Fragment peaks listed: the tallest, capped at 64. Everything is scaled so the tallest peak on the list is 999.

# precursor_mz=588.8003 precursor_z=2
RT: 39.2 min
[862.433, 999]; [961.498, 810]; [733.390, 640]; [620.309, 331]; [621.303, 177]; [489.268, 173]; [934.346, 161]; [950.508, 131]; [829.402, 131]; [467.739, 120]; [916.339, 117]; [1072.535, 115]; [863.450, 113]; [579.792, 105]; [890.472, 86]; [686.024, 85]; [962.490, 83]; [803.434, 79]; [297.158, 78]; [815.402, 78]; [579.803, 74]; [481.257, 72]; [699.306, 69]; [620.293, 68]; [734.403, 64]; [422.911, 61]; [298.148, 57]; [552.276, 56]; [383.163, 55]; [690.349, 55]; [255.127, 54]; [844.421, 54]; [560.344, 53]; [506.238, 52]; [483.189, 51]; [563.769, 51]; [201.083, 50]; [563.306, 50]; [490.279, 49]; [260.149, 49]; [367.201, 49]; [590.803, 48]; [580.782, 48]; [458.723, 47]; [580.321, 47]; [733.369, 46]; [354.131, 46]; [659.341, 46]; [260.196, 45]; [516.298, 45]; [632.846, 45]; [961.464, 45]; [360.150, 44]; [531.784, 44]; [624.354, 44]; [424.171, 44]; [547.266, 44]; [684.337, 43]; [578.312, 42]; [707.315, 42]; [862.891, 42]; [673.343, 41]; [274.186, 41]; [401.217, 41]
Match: NTVELMDNLK
Certainty: 99%
Alternative assignments: n/a
Theoretical neutral mass: 1175.5856 Da
Error: +0.4 ppm
Bonds covered: 7 of 9
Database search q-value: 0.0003
From protein: Transcription regulator TrmB N-terminal domain-containing protein (NEF87_001274, A0ABY6HQY6)
Residues: 459-468
What each peak is:
[862.433, 999] <y7>; [961.498, 810] <y8>; [733.390, 640] <y6>; [620.309, 331] <y5>; [621.303, 177] <n/a>; [489.268, 173] <y4>; [934.346, 161] <n/a>; [950.508, 131] <n/a>; [829.402, 131] <n/a>; [467.739, 120] <n/a>; [916.339, 117] <n/a>; [1072.535, 115] <n/a>; [863.450, 113] <n/a>; [579.792, 105] <p-H2O++>; [890.472, 86] <n/a>; [686.024, 85] <n/a>; [962.490, 83] <n/a>; [803.434, 79] <n/a>; [297.158, 78] <b3-H2O>; [815.402, 78] <n/a>; [579.803, 74] <n/a>; [481.257, 72] <y8++>; [699.306, 69] <n/a>; [620.293, 68] <n/a>; [734.403, 64] <n/a>; [422.911, 61] <n/a>; [298.148, 57] <n/a>; [552.276, 56] <n/a>; [383.163, 55] <n/a>; [690.349, 55] <n/a>; [255.127, 54] <n/a>; [844.421, 54] <y7-H2O>; [560.344, 53] <n/a>; [506.238, 52] <n/a>; [483.189, 51] <n/a>; [563.769, 51] <n/a>; [201.083, 50] <n/a>; [563.306, 50] <n/a>; [490.279, 49] <n/a>; [260.149, 49] <n/a>; [367.201, 49] <y6++>; [590.803, 48] <n/a>; [580.782, 48] <n/a>; [458.723, 47] <n/a>; [580.321, 47] <n/a>; [733.369, 46] <n/a>; [354.131, 46] <n/a>; [659.341, 46] <n/a>; [260.196, 45] <y2>; [516.298, 45] <n/a>; [632.846, 45] <n/a>; [961.464, 45] <n/a>; [360.150, 44] <n/a>; [531.784, 44] <y9++>; [624.354, 44] <n/a>; [424.171, 44] <n/a>; [547.266, 44] <n/a>; [684.337, 43] <n/a>; [578.312, 42] <n/a>; [707.315, 42] <n/a>; [862.891, 42] <n/a>; [673.343, 41] <n/a>; [274.186, 41] <n/a>; [401.217, 41] <n/a>

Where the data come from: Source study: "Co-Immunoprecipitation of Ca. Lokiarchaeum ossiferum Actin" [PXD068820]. Sample organism: Candidatus Lokiarchaeum ossiferum. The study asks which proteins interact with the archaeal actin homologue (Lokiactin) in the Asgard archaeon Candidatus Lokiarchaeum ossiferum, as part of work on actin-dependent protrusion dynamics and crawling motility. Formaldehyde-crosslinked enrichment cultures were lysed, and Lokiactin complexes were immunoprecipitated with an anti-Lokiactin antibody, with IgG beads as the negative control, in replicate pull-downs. Experimental condition: material: formaldehyde-crosslinked cell lysate; treatment: anti-Lokiactin antibody pull-down; extract: immunoprecipitation, on-bead digest. Protein digestion was performed with trypsin. The spectra were recorded on timsTOF HT.